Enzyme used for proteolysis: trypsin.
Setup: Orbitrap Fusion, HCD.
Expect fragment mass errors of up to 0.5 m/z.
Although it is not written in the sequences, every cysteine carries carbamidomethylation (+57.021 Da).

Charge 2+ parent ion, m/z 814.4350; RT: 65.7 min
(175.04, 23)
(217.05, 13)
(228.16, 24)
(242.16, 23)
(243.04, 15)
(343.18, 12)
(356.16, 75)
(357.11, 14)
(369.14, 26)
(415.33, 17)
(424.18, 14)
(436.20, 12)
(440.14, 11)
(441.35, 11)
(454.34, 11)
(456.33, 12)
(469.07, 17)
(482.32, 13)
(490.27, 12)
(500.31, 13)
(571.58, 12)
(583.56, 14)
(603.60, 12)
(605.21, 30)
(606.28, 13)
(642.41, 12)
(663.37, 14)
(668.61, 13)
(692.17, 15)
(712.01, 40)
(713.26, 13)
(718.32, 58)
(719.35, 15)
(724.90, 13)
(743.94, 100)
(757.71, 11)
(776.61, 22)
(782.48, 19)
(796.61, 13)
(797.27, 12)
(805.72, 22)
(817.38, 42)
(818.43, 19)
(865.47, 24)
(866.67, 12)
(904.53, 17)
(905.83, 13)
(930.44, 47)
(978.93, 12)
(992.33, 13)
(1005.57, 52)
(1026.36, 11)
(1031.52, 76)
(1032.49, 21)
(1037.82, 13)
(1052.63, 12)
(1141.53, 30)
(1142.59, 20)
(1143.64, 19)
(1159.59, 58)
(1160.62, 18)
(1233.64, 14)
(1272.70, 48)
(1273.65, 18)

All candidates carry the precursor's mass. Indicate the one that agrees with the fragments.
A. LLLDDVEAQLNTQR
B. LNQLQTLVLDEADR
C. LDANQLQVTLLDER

Option B, LNQLQTLVLDEADR.

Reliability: 0.99
Matched peaks: 175.04: y1, 228.16: b2, 343.18: y3-H2O, 356.16: b3, 357.11: b3 isotope, 490.27: y4, 605.21: y5, 606.28: y5 isotope, 718.32: y6, 719.35: y6 isotope, 817.38: y7, 818.43: y7 isotope, 930.44: y8, 1005.57: b9-H2O, 1031.52: y9, 1032.49: y9 isotope, 1141.53: y10-H2O, 1159.59: y10, 1160.62: y10 isotope, 1272.70: y11, 1273.65: y11 isotope